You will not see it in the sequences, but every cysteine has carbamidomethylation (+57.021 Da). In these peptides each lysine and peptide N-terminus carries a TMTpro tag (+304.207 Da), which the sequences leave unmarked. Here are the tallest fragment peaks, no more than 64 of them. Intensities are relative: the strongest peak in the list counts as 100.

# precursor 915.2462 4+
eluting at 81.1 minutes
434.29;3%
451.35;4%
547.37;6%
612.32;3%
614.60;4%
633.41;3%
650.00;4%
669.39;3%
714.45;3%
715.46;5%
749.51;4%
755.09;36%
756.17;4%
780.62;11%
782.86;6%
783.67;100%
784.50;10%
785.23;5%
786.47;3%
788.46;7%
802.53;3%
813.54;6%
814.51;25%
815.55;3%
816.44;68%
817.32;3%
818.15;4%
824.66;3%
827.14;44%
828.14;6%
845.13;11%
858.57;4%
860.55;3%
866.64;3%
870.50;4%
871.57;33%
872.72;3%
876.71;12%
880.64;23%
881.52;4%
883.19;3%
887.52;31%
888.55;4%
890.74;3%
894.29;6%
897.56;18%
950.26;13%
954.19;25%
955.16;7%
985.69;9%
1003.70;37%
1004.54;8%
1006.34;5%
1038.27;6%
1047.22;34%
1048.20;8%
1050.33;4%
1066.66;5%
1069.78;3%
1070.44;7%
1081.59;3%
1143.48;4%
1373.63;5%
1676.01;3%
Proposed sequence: ELPSEQQEQWEAFVSGPLAETNKK (very high, 99%)
Formula: C145[13C]21H260N34[15N]6O51; Intensity explained: 58%; From protein: Serine/threonine-protein phosphatase 6 regulatory subunit 1 (PPP6R1, Q9UPN7); Protein's organism: Homo sapiens; Observed mass: 3656.956 Da; Order taken from the database: E1-L2, P3-E5, Q6-Q9, P17-L18, A19-K23
Peak identities:
m/z 451.35: y1
m/z 547.37: b2
m/z 650.00: y6++
m/z 755.09: y8++
m/z 780.62: b10++
m/z 783.67: y9++
m/z 827.14: y10++
m/z 845.13: b11++
m/z 860.55: b5
m/z 866.64: y2-NH3
m/z 871.57: b12-H2O++
m/z 876.71: y11++
m/z 880.64: b12++
m/z 950.26: y12++
m/z 954.19: b13++
m/z 985.69: y13++
m/z 1003.70: b14++
m/z 1047.22: b15++
m/z 1050.33: y14++
m/z 1066.66: b16-H2O++
m/z 1081.59: y4-NH3
m/z 1143.48: y15++
m/z 1373.63: b9

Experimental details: This sample is of Homo sapiens origin. The sample: material: retina (macular punch inferior to fovea); mixed in multiplex: post-mortem interval 12 h and 18 h, 7 donors; fraction: high pH fraction 29% acetonitrile. The proteins had been digested by trypsin. Instrument: Orbitrap Eclipse, CID. Low-resolution MS/MS; allow 0.5 m/z on fragment masses.